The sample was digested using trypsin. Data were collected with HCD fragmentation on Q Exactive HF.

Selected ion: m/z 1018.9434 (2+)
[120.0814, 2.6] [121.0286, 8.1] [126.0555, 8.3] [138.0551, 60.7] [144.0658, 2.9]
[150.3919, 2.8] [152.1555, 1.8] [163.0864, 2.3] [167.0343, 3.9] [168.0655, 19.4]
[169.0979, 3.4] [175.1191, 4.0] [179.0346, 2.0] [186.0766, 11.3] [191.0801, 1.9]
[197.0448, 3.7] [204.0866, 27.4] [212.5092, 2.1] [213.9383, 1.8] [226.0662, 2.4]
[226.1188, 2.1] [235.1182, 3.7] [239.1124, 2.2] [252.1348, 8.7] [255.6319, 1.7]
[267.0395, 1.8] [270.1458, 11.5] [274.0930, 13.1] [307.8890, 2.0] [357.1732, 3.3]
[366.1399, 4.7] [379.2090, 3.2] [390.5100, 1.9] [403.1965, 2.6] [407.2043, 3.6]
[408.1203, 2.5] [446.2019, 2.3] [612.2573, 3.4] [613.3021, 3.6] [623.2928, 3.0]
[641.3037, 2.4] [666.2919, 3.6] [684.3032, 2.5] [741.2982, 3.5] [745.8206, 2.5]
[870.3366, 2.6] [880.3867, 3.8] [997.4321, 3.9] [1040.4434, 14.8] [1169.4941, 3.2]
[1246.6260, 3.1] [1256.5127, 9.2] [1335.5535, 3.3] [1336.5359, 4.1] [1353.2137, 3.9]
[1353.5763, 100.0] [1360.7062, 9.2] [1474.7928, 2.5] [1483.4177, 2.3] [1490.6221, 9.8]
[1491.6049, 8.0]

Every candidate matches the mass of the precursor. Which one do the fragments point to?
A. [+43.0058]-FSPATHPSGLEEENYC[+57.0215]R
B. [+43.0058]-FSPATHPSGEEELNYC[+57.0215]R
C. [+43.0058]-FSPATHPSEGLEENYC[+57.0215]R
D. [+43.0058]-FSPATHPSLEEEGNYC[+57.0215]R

Answer: C
Matched b and y fragment ions: 13 for A, 11 for B, 15 for C and 11 for D.

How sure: 0.90
Peak assignments: imm. F at 120.0814; a1 at 163.0864; int. PA at 169.0979; y1 at 175.1191; b1 at 191.0801; int. HP at 235.1182; int. TH at 239.1124; int. PAT-H2O at 252.1348; int. PAT at 270.1458; int. SPAT at 357.1732; int. PATH at 407.2043; b4 at 446.2019; y4 at 612.2573; b6-H2O at 666.2919; b6 at 684.3032; y5 at 741.2982; y12^2 at 745.8206; y6 at 870.3366; y15^2 at 880.3867; b9 at 997.4321; y8 at 1040.4434; y9 at 1169.4941; y10 at 1256.5127; y11-H2O at 1335.5535; y11-NH3 at 1336.5359; y11 at 1353.5763; y12 at 1490.6221